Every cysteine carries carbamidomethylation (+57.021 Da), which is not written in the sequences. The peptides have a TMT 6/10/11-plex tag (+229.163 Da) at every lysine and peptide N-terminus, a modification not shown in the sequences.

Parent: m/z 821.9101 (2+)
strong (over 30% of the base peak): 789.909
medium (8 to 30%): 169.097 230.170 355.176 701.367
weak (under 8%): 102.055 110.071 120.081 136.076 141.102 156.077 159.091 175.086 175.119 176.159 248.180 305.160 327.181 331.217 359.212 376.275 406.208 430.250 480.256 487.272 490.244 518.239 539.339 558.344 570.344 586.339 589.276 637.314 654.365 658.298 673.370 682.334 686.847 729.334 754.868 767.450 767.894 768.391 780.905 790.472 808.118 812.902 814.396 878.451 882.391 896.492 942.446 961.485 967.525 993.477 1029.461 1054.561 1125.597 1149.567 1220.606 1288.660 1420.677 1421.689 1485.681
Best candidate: EAGVDM(+15.99)LW(+15.99)GTFR (0.90)
Molecular formula: C70[13C]4H112N17[15N]O22S | Monoisotopic mass: 1641.8024 Da | Precursor error: +2.0 ppm | Intensity explained: 59% | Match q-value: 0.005 | From protein: Tripartite tricarboxylate transporter substrate binding protein (DQK91_02585, A0A6P1ZQS4) | Location: 237-248 | Precursor neutral mass: 1641.806 Da | Order not shown by the fragments: M6-L7, G9-F11
Marked peaks: 789.91 is precursor-CH4SO^2, 701.37 is b5, 230.17 is whole tag, 359.21 is b1, 175.12 is y1, 878.45 is y7-CH4SO, 120.08 is immonium F, 331.22 is a1, 430.25 is b2, 812.90 is precursor-H2O^2, 305.16 is y2-NH3, 586.34 is b4, 1220.61 is y11-CH4SO, 558.34 is a4, 942.45 is y7, 480.26 is y4, 487.27 is b3, 1149.57 is y10-CH4SO, 673.37 is a5, 159.09 is immonium W, 102.06 is immonium E, 406.21 is y3-NH3, 993.48 is y8-CH4SO, 961.49 is b7, 682.33 is y5

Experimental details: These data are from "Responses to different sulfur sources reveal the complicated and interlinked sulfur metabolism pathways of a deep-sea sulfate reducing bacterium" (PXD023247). The sample comes from Oceanidesulfovibrio marinus. Conditions of this sample: run type: fraction series; strain: CS1; material: cells. Protease for the digest: trypsin. Acquisition: HCD on Q Exactive Plus.